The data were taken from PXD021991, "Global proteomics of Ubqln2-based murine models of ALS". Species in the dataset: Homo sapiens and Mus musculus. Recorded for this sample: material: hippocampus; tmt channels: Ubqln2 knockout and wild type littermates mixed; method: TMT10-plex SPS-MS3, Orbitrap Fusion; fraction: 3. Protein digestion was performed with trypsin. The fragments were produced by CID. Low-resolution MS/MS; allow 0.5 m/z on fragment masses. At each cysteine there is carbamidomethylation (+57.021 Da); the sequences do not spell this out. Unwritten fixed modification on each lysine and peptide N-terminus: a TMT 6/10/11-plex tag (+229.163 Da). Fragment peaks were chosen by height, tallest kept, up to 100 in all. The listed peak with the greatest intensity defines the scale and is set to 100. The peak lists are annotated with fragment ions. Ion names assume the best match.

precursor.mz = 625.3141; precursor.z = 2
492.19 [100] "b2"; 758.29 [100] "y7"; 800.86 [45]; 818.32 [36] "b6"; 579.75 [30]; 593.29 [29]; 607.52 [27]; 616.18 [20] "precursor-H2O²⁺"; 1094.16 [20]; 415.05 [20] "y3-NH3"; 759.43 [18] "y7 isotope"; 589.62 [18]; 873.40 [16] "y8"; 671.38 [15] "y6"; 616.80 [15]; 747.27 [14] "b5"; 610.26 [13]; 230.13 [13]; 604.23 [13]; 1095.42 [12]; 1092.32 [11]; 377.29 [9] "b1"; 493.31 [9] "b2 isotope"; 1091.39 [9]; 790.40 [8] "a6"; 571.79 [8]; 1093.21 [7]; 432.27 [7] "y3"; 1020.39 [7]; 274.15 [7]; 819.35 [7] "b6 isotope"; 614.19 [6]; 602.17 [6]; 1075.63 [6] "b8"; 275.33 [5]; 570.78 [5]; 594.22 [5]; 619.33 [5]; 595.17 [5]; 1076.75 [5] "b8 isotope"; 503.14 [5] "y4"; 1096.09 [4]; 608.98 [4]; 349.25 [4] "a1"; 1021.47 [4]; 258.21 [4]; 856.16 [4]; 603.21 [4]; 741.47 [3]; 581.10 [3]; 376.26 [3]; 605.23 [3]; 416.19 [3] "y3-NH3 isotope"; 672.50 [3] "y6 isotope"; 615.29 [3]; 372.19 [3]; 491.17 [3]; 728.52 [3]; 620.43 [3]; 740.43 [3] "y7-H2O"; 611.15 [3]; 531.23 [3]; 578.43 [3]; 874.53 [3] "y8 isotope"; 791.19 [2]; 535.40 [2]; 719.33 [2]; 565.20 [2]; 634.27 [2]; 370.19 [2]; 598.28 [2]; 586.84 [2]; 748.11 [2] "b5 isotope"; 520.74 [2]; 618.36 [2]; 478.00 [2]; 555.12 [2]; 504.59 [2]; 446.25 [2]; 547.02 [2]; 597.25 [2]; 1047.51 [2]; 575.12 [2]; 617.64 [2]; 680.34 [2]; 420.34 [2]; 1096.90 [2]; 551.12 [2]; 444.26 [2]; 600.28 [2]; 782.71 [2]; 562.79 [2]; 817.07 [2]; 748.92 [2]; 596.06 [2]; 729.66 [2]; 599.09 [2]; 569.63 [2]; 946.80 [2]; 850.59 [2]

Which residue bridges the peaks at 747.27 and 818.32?
Spacing 71.05 -> alanine (A), residue mass 71.04.

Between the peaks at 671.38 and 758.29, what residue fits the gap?
Observed difference: 86.91. Matching residue: serine (S). Residue mass: 87.03.

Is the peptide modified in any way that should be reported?
No modifications to list.

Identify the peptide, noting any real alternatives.
1) FDSPAAPCR (98%)

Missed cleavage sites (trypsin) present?
No site was missed.